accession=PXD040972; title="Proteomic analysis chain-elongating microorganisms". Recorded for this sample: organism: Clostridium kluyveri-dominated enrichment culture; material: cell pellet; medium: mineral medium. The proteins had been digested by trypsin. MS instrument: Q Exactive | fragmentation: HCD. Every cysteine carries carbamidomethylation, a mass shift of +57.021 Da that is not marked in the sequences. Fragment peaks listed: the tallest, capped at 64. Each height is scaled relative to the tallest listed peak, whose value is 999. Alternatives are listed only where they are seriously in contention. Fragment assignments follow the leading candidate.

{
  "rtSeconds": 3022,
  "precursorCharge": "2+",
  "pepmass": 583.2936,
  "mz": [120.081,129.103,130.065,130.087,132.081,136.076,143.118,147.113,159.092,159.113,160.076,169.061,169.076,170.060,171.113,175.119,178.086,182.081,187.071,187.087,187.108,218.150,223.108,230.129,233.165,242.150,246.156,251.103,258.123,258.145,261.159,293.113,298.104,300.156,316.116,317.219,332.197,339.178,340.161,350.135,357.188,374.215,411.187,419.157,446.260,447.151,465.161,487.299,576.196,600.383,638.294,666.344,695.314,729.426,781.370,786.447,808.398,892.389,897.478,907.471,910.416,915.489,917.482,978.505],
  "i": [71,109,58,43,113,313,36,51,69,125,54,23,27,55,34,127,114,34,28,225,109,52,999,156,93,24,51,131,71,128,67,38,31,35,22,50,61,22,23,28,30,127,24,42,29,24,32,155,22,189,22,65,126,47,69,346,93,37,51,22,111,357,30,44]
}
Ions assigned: 136.076 [Y immonium] | 169.061 [int. EG-H2O] | 175.119 [y1] | 187.071 [int. EG] | 223.108 [a2] | 242.150 [int. IQ] | 246.156 [y2] | 251.103 [b2] | 293.113 [int. YE] | 298.104 [int. EGE-H2O] | 300.156 [int. GEL] | 316.116 [int. EGE] | 350.135 [int. YEG] | 357.188 [y3-NH3] | 374.215 [y3] | 419.157 [b4-H2O] | 487.299 [y4] | 600.383 [y5] | 729.426 [y6] | 786.447 [y7] | 897.478 [y8-H2O] | 915.489 [y8]
Peptide: SYEGELIQAR (prob. 99%)
Monoisotopic mass: 1164.5775 Da
Intensity explained: 53%
Bonds covered: 8 of 9
Stretches of unproven order: S1-Y2